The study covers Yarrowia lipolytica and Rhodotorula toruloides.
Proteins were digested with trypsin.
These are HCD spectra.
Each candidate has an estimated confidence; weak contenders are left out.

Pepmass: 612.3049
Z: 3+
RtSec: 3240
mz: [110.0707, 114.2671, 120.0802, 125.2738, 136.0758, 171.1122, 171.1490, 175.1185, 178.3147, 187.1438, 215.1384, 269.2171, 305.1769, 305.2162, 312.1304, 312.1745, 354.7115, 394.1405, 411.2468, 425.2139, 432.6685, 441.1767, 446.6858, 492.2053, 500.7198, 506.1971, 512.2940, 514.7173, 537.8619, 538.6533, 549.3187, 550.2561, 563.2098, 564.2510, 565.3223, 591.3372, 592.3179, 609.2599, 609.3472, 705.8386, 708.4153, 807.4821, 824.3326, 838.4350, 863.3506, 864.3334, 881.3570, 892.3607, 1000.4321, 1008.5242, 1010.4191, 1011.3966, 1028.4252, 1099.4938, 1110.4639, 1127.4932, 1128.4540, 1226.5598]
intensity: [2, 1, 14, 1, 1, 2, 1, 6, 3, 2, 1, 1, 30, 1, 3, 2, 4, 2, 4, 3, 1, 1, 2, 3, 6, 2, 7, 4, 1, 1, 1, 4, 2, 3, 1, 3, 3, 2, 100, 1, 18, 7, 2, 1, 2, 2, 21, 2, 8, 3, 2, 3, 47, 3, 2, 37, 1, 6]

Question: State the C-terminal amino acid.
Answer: The residue is arginine (R).

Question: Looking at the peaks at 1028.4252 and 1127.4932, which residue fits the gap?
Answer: The peaks are 99.0680 apart, matching valine (V) with residue mass 99.0684.

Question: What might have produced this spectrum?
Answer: {"SSHLC(nem)NGGFVVPTVHR": "99%"}

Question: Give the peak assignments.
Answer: 609.35 is y5; 1028.43 is b9; 1127.49 is b10; 305.18 is y5^2; 881.36 is b8; 708.42 is y6; 120.08 is immonium F; 1000.43 is a9; 512.29 is y4; 807.48 is y7; 175.12 is y1; 1226.56 is b11; 514.72 is b9^2; 411.25 is y3; 354.71 is y6^2; 564.25 is b10^2; 312.13 is b3; 425.21 is b4; 591.34 is y5-H2O; 1099.49 is a10; 592.32 is y5-NH3; 1011.40 is b9-NH3; 824.33 is b7; 312.17 is y2; 864.33 is b8-NH3; 1110.46 is b10-NH3; 110.07 is immonium H; 863.35 is b8-H2O; 1010.42 is b9-H2O; 432.67 is b8-NH3^2

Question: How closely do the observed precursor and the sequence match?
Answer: The calculated m/z equals 612.3054; accordingly, the error equals -0.9 ppm.